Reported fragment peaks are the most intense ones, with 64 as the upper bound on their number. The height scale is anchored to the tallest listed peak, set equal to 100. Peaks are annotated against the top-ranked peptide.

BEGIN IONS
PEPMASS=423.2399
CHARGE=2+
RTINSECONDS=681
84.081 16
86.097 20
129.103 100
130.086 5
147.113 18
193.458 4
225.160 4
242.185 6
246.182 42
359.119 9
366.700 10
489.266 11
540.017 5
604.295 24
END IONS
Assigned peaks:
- y1 +K, 147.113
- y2 +V, 246.182
- y5 +GAD, 489.266
- y6 +D, 604.295
- y7^2+ +K, 366.700
- b2 +LK, 242.185
- y1-H2O, 129.103
- y1-NH3, 130.086
- b2-NH3, 225.160
- internal DGAD, 359.119
- immonium K-NH3, 84.081
- immonium L/I, 86.097
Putative peptide: LKDGADVK 0.90; alternatively KDIENVK 0.05
PTMs: none | Calculated monoisotopic mass: 844.4654 Da | Precursor error: -0.2 ppm | Backbone bonds with an ion: 5 of 7 | Measured neutral mass: 844.465 Da

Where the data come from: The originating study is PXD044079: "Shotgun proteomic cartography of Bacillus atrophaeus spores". The sample was prepared from Bacillus atrophaeus ATCC 9372. Conditions of this sample: strain: ATCC 9372; material: spores; extract: SDS-PAGE single band, trypsin digest. Cleaved with trypsin. Mass spectrometer: Q Exactive HF.